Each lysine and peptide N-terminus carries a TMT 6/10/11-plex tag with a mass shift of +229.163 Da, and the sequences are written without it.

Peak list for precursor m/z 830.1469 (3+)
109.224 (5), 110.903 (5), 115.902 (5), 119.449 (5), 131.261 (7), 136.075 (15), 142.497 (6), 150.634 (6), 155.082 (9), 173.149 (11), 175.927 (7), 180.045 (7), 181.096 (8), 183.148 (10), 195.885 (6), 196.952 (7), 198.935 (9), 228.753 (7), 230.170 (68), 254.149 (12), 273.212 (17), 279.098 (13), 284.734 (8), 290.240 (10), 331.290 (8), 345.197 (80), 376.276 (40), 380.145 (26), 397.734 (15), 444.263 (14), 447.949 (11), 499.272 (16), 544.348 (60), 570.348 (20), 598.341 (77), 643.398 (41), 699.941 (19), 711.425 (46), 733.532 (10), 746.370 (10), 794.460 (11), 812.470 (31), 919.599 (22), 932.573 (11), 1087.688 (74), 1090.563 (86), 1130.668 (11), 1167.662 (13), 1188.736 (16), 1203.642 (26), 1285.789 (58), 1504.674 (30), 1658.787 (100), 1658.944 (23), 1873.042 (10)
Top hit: DPGVITYDLPTPAGEKK
How sure: high
Elemental formula: C105[13C]12H189N22[15N]3O33; Calculated monoisotopic mass: 2487.4193 Da; Intensity explained: 70%; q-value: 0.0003; Precursor neutral mass: 2487.419 Da; Order not fixed by the main ion series: P2-G3, Y7-D8, P12-A13, G14-E15
Fragment assignments:
Imm-Y	136.075
internal-PG	155.082
whole tag	230.170
internal-PGV	254.149
internal-YD	279.098
b1	345.197
y1	376.276
internal-TYD	380.145
b3	499.272
y6^2	544.348
a4	570.348
b4	598.341
y8^2	643.398
y9^2	699.941
b5	711.425
y2	733.532
b6-H2O	794.460
b6	812.470
y4	919.599
y6	1087.688
b8	1090.563
y7	1188.736
b9	1203.642
y8	1285.789
y11-H2O	1658.944

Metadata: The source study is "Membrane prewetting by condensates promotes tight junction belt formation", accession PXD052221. The sample derives from Canis lupus familiaris. Sample details: strain: MDCK-II. Proteins were cut into peptides with trypsin. Instrument used: Orbitrap Fusion Lumos.